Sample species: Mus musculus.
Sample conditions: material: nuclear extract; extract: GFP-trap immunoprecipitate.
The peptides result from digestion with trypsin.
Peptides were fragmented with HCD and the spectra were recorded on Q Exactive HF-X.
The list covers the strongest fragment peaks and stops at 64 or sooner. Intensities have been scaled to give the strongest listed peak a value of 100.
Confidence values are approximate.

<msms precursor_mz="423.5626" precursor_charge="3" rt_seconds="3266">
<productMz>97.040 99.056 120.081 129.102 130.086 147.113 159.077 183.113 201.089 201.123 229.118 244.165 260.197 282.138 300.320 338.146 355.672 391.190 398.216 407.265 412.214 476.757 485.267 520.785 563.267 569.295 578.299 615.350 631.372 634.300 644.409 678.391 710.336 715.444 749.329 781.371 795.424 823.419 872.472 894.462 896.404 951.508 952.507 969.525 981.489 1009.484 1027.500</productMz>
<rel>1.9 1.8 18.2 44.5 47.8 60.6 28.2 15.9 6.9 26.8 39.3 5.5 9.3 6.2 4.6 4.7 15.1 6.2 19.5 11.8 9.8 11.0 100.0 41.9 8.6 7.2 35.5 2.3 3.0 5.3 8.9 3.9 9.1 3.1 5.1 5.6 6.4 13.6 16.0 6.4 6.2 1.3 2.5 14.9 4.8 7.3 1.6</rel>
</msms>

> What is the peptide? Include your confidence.
RYQDFLWLK
Reliability: fairly high
Alternatives: n/a

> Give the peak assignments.
  147.113 y1 +K
  260.197 y2 +L
  563.267 b4
  282.138 b4(2+)
  710.336 b5 +F
  355.672 b5(2+)
  823.419 b6 +L
  412.214 b6(2+)
  1009.484 b7 +W
  129.102 y1-H2O
  130.086 y1-NH3
  795.424 a6
  120.081 imm. F

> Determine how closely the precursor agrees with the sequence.
From the calculated m/z, 423.5644, an error of -4.2 ppm follows.